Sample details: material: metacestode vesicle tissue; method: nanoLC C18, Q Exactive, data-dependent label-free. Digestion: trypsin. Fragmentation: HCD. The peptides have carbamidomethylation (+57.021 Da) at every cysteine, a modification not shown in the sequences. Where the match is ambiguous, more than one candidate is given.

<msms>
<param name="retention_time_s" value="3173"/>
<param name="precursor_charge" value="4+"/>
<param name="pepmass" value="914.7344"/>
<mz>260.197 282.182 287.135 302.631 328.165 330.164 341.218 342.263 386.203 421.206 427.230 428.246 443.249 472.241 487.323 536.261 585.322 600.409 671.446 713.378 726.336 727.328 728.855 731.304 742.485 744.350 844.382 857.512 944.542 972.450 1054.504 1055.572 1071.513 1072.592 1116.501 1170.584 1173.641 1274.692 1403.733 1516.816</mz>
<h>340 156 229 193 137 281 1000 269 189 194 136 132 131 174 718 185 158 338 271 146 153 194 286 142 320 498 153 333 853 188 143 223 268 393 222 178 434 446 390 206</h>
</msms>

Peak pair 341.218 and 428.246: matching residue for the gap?
The distance between the peaks is 87.028, which fits the residue mass of serine (S), 87.032.

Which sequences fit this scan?
NLLSDSNPMVVTNAVAAISEILETTQSDAAINLLK, confident

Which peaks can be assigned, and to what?
260.20 -> y2, 287.14 -> internal TNA, 330.16 -> internal ISE, 341.22 -> b3, 386.20 -> internal VTNA, 428.25 -> b4, 443.25 -> internal ISEI, 487.32 -> y4, 600.41 -> y5, 671.45 -> y6, 726.34 -> b7-H2O, 727.33 -> b7-NH3, 742.49 -> y7, 744.35 -> b7, 857.51 -> y8, 944.54 -> y9, 972.45 -> b9, 1054.50 -> b10-NH3, 1055.57 -> y10-NH3, 1071.51 -> b10, 1072.59 -> y10, 1170.58 -> b11, 1173.64 -> y11, 1274.69 -> y12, 1403.73 -> y13, 1516.82 -> y14

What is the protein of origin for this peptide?
AP complex subunit beta (EmuJ_000240100, A0A087W1W6), residues 180 to 214.

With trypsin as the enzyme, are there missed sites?
Count: 0.

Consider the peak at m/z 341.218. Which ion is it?
The peak at m/z 341.218 comes from b3, that is, the first 3 residues (NLL), charge 1+.

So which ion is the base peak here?
m/z 341.218 corresponds to b3, i.e. the first 3 residues (NLL), charge 1+.